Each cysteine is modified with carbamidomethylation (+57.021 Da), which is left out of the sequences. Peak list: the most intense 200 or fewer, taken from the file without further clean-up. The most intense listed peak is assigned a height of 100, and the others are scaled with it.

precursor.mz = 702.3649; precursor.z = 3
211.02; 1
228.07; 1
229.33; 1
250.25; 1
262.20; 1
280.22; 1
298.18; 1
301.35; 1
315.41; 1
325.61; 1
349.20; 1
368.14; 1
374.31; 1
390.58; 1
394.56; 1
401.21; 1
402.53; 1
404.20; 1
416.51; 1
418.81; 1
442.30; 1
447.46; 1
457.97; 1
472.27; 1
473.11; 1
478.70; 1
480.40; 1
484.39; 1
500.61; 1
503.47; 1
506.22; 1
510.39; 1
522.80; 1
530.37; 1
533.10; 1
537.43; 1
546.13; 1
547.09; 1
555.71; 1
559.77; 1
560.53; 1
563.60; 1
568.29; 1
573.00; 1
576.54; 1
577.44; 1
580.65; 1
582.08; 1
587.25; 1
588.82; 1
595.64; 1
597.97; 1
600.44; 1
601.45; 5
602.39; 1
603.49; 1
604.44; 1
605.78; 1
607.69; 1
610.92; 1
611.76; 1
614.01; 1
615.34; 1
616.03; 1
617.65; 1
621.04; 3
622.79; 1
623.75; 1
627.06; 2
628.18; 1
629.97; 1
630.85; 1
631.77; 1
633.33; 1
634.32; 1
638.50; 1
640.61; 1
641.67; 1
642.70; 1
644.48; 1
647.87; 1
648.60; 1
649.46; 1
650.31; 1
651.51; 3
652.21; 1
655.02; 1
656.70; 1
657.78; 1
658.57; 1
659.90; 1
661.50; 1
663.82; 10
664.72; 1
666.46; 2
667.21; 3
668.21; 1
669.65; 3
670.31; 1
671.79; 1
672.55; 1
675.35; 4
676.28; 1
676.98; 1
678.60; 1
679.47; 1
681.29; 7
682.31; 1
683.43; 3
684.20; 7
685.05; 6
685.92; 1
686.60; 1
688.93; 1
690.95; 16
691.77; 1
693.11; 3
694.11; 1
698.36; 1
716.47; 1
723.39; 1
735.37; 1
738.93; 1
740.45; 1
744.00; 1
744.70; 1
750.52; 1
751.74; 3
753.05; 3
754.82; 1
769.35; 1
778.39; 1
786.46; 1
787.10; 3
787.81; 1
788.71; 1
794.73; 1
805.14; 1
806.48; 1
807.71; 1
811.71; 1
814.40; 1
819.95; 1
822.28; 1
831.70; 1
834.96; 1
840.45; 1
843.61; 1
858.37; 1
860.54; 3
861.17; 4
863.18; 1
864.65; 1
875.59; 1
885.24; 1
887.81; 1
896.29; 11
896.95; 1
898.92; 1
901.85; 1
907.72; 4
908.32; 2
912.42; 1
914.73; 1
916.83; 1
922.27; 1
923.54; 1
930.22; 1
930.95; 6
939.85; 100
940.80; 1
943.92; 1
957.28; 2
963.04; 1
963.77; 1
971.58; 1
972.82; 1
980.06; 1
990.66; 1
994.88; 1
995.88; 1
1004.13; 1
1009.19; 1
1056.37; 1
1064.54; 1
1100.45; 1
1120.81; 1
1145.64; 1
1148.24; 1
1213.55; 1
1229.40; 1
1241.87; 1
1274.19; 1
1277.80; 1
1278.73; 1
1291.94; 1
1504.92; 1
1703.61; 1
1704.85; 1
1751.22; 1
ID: VQSAM[Oxidation]ASIAASREADLNAKR
How sure: very high, 99%
Next best: nothing close
PTMs: oxidation on M5
Formula: C85H149N29O31S
Monoisotopic mass: 2104.0695 Da
Precursor error: +1.6 ppm
Matched intensity: 51%
Bonds covered: 6 of 19
Source protein: Nascent polypeptide-associated complex subunit alpha-like UBA domain-containing protein (At3g06610, A0A384KCV4)
Taxon: Arabidopsis thaliana
Precursor neutral mass: 2104.073 Da
Ion assignments: y18++ at 939.85, b7+ at 690.95, y17++ at 896.29, y19-NH3+++ or y19-H2O+++ at 663.82, y14++ at 751.74, y16++ at 860.54, b15++ at 753.05, b7+ isotope at 691.77

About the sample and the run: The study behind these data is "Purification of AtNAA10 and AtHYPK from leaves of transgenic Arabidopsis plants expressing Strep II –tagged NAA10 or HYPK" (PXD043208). Species: Arabidopsis thaliana. Strep II-tagged NAA10 (in Col-0 background) and HYPK (in hypk-3 mutant background) were expressed in transgenic Arabidopsis, and the tagged proteins were affinity-purified from leaves of six-week-old short-day soil-grown plants to identify interaction partners of the N-terminal acetyltransferase A complex by mass spectrometry. Recorded for this sample: material: leaf; time: 6 weeks after germination; medium: soil, short-day; extract: Strep-Tactin XT affinity pull-down eluate. Digested with trypsin. Fragmentation was carried out by CID, with Q Exactive HF as the instrument. MS2 resolution: low (0.5 m/z tolerance).